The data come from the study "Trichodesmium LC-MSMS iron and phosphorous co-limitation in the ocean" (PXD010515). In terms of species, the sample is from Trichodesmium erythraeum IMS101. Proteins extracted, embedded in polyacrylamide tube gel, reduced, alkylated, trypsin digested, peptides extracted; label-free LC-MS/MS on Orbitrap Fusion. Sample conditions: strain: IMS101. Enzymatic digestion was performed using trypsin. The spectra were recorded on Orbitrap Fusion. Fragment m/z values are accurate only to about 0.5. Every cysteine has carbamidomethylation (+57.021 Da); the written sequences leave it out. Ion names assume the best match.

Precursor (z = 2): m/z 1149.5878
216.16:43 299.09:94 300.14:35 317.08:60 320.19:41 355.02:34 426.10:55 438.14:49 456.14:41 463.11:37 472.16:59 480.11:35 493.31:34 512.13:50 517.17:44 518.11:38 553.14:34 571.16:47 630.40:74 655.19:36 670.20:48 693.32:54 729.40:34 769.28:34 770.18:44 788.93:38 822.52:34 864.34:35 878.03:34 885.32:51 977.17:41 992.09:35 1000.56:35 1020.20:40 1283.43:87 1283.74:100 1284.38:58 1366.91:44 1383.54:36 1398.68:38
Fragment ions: [(517.17, "y5"), (630.40, "y6"), (729.40, "y7"), (1000.56, "y10"), (1283.74, "y13"), (1398.68, "y14"), (216.16, "b2"), (317.08, "b3"), (480.11, "b4"), (299.09, "b3-H2O"), (463.11, "b4-NH3"), (769.28, "b6-H2O"), (770.18, "b6-NH3")]
Candidate: TNTYFCIDPSVTAVVIEGLAK
Certainty: 90%
Modified residues: only the fixed ones | Molecular formula: C103H164N24O33S | Theoretical neutral mass: 2297.1613 Da | Intensity explained: 36% | Bonds covered: 9 of 20 | Taxon: Trichodesmium erythraeum | Neutral mass: 2297.161 Da | Order taken from the database: T1-N2, F5-I7, P9-V11, T12-V14, E17-K21